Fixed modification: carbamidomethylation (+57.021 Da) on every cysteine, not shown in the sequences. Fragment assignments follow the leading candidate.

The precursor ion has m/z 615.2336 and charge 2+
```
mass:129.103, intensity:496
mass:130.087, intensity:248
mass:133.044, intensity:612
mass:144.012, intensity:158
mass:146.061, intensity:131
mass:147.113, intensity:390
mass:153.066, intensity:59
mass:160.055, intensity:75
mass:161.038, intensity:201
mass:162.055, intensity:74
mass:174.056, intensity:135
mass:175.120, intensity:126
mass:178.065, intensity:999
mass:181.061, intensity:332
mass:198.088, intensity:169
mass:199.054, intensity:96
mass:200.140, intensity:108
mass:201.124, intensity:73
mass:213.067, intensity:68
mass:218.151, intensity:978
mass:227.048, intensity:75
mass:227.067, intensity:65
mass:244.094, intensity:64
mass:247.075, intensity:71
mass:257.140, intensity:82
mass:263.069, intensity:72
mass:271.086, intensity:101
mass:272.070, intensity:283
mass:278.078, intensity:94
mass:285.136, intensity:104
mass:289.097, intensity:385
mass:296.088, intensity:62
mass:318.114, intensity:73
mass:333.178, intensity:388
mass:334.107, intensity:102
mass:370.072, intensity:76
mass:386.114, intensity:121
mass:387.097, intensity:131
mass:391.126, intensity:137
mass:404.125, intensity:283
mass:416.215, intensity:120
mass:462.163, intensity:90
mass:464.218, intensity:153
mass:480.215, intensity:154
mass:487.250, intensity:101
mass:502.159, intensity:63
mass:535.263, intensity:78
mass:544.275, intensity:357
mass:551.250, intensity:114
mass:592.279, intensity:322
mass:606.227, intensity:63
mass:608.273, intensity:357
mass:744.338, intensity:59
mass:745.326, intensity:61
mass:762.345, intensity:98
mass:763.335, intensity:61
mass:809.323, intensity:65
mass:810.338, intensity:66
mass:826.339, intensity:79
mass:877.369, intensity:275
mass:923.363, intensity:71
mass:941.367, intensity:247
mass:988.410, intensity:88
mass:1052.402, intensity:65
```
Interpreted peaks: 129.10 [y1-H2O]; 130.09 [y1-NH3]; 133.04 [a1]; 147.11 [y1]; 200.14 [y2-H2O]; 201.12 [y2-NH3]; 218.15 [y2]; 244.09 [int. QD]; 263.07 [int. M[Oxidation]D]; 271.09 [b2-H2O]; 272.07 [b2-NH3]; 289.10 [b2]; 333.18 [y3]; 334.11 [int. DW[Dioxidation]]; 386.11 [b3-H2O]; 387.10 [b3-NH3]; 391.13 [int. DW[Dioxidation]G]; 404.13 [b3]; 416.22 [y4-CH4SO]; 462.16 [int. QDW[Dioxidation]]; 480.22 [y4]; 487.25 [y5-CH4SO]; 544.28 [y6-CH4SO]; 551.25 [y5]; 606.23 [precursor-H2O++]; 608.27 [y6]; 762.35 [y7-CH4SO]; 809.32 [y7-NH3]; 826.34 [y7]; 877.37 [y8-CH4SO]; 923.36 [y8-H2O]; 941.37 [y8]; 1052.40 [y9-NH3]
Leading candidate: CQDW[Dioxidation]GAM[Oxidation]DAK (confidence 90%)
Modifications: dioxidation on W4 and oxidation on M7
Formula: C48H72N14O20S2
Theoretical neutral mass: 1228.4489 Da
Error: +3.1 ppm
Share of listed intensity explained: 63%
Backbone bonds with an ion: 8 of 9
Protein: Gamma-crystallin C (CRYGC, P07315)
Residues: 154-163
Protein's organism: Homo sapiens

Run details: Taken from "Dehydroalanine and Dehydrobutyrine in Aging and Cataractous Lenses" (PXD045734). Origin (species): Homo sapiens. Experimental condition: material: lens fiber cells; extract: urea-insoluble fraction; lens region: inner nucleus. Cleavage enzyme: trypsin. Fragmentation: HCD; instrument: Q Exactive.